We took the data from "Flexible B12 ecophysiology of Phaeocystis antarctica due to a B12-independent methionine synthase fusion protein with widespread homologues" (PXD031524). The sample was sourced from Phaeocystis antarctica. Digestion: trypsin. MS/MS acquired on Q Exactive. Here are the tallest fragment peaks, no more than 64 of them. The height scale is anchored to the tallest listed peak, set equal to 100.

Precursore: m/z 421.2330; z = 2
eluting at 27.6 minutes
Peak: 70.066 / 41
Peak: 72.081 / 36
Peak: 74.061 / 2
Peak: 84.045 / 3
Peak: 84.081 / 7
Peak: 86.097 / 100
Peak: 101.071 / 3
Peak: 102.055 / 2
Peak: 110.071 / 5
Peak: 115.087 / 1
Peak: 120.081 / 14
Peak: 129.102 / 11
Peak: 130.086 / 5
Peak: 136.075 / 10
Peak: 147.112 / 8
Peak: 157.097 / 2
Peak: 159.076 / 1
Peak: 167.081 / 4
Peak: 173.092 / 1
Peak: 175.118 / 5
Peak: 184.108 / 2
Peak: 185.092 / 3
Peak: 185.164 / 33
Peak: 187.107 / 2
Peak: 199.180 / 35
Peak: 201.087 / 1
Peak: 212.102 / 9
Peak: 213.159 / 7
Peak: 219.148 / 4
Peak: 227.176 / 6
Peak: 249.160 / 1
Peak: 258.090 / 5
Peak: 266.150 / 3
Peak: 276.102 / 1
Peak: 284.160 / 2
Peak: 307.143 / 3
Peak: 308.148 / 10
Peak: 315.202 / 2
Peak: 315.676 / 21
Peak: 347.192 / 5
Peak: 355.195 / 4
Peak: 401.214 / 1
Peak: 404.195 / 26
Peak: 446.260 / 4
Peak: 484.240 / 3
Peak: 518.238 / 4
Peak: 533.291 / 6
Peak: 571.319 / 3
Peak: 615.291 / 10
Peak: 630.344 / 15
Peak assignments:
- 147.112: y1 +K
- 307.143: y2 +C[Carbamidomethyl]
- 404.195: y3 +P
- 518.238: y4 +N
- 615.291: y5 +P
- 308.148: y5^2
- 227.176: b2 +LI
- 129.102: y1-18
- 130.086: y1-17
- 199.180: a2
- 184.108: internal PN-28
- 212.102: internal PN
- 258.090: internal PC[Carbamidomethyl]
- 70.066: immonium P
- 84.081: immonium K-17
- 86.097: immonium L/I
Proposed sequence: LIPNPC[Carbamidomethyl]K [high, 99%]
Modifications: carbamidomethylation on C6
Formula: C37H64N10O10S
Monoisotopic mass: 840.4528 Da
Explained intensity: 57%
Bonds covered: 5 of 6
Observed mass: 840.451 Da
Stretches of unproven order: none